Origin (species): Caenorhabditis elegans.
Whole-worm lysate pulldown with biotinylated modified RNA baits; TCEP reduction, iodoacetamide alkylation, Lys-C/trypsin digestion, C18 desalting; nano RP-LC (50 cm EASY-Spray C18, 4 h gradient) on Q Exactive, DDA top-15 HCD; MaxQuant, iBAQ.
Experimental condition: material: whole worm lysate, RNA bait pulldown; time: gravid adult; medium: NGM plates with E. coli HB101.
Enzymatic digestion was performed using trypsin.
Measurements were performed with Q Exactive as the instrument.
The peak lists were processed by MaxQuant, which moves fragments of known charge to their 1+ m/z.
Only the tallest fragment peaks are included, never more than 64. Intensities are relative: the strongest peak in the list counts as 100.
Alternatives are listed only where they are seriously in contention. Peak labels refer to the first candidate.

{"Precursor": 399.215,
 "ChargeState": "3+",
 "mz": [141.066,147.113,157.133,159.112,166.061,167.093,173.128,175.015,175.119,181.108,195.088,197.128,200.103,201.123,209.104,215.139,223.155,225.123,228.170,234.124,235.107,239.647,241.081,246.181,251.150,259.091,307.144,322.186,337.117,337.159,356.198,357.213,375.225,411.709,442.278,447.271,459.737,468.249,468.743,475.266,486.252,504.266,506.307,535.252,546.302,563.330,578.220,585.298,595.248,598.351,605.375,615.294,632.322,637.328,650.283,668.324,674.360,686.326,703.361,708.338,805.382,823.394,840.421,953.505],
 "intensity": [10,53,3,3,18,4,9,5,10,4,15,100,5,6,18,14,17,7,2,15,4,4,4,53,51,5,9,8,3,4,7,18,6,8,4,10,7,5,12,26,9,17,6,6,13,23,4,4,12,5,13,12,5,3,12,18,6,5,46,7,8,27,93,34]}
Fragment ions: 147.11 is y1, 246.18 is y2, 375.23 is y3, 504.27 is y4, 632.32 is y5, 703.36 is y6, 840.42 is y7, 953.51 is y8, 228.17 is y2-H2O, 357.21 is y3-H2O, 486.25 is y4-H2O, 615.29 is y5-NH3, 823.39 is y7-NH3, 411.71 is y7-H2O^2+, 468.25 is y8-H2O^2+, 468.74 is y8-NH3^2+, 225.12 is b2-H2O, 475.27 is b4-H2O, 546.30 is b5-H2O, 674.36 is b6-H2O, 215.14 is a2, 181.11 is internal HA-CO, 200.10 is internal AQ, 209.10 is internal HA, 223.16 is internal LH-CO, 241.08 is internal EE-H2O, 251.15 is internal LH, 259.09 is internal EE, 322.19 is internal LHA, 337.16 is internal HAQ
Leading candidate: ELLHAQEEVK
ID confidence: 99%
Mods: none | Chemical formula: C52H86N14O18 | Bonds covered: 8 of 9 | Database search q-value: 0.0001 | Observed mass: 1194.623 Da